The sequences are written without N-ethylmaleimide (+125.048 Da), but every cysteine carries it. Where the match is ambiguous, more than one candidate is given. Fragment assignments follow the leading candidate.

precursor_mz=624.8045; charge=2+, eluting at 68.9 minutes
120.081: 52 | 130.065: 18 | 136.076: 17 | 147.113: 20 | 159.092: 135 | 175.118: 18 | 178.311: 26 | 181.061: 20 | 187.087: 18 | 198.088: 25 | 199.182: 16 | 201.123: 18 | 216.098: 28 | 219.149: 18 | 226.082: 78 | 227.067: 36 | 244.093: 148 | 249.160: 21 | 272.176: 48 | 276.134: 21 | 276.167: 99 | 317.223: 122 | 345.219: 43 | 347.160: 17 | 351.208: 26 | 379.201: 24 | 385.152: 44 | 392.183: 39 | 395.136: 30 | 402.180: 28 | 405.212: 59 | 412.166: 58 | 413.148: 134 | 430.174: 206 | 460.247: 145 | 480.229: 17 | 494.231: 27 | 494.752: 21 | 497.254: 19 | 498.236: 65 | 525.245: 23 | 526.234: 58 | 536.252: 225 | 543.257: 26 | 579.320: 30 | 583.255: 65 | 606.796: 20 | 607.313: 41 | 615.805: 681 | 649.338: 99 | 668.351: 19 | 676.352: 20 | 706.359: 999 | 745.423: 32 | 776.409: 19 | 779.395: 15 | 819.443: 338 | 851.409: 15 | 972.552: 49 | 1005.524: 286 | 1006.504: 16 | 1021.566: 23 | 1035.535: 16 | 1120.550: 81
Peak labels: 159.09 [W immonium], 175.12 [y1], 216.10 [a2], 226.08 [b2-H2O], 227.07 [b2-NH3], 244.09 [b2], 276.17 [y2], 402.18 [a3], 405.21 [y3], 412.17 [b3-H2O], 413.15 [b3-NH3], 430.17 [b3], 494.75 [y8-NH3++], 525.25 [b4-H2O], 526.23 [b4-NH3], 536.25 [y4], 543.26 [b4], 583.26 [b5-NH3], 615.81 [precursor-H2O++], 649.34 [y5], 706.36 [y6], 819.44 [y7], 1005.52 [y8], 1120.55 [y9]
Interpretation: QDWIGIMETR, 99%
Chemical formula: C54H85N15O17S
Precursor error: -1.9 ppm
Backbone bonds with an ion: 9 of 9
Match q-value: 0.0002
From protein: FGENESH: predicted gene_3.195 protein (FGENESH: predicted gene_3.195, A0A0K3CAJ1)
Protein's organism: Rhodotorula toruloides

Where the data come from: Organisms in this study: Yarrowia lipolytica and Rhodotorula toruloides. Sample conditions: strain: IFO0880; material: cells; method: label-free data-dependent acquisition, Orbitrap Fusion Lumos. Digestion enzyme: trypsin. Fragmentation type: HCD.